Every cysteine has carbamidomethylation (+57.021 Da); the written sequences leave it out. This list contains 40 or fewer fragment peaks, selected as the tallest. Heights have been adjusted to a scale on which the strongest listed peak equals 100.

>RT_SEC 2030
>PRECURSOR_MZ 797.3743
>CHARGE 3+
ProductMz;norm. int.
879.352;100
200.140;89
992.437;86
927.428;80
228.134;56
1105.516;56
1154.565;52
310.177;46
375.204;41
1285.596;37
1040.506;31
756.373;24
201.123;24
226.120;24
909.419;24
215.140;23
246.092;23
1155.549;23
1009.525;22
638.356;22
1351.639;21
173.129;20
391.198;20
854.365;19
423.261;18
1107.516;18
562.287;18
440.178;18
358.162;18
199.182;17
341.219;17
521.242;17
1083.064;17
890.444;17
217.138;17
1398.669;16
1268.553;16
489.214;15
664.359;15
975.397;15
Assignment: NKYDENDIIMNLECTNIYK - 99%
Monoisotopic mass: 2389.0930 Da; Intensity explained: 72%; Bond coverage: 10 of 18; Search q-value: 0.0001; Precursor neutral mass: 2389.101 Da; Residues the ladder does not order: N1-D4, E5-D7, E13-C14, T15-N16, Y18-K19
Identified fragments: 200.140 is int(NL-CO) | 226.120 is b2-NH3 | 228.134 is int(NL) | 246.092 is int(MN) | 310.177 is y2 | 391.198 is int(NIY) | 423.261 is y3 | 440.178 is b7++ | 489.214 is int(CTNI) | 521.242 is b4 | 638.356 is y5 | 756.373 is y12++ | 879.352 is b7 | 909.419 is y7-H2O | 927.428 is y7 | 975.397 is b8-NH3 | 992.437 is b8 | 1040.506 is y8 | 1105.516 is b9 | 1154.565 is y9 | 1268.553 is y10-NH3 | 1285.596 is y10 | 1398.669 is y11

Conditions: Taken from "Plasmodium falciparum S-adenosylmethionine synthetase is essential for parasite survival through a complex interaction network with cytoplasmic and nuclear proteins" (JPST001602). Peptides were produced with trypsin as the protease. Fragmentation method: HCD.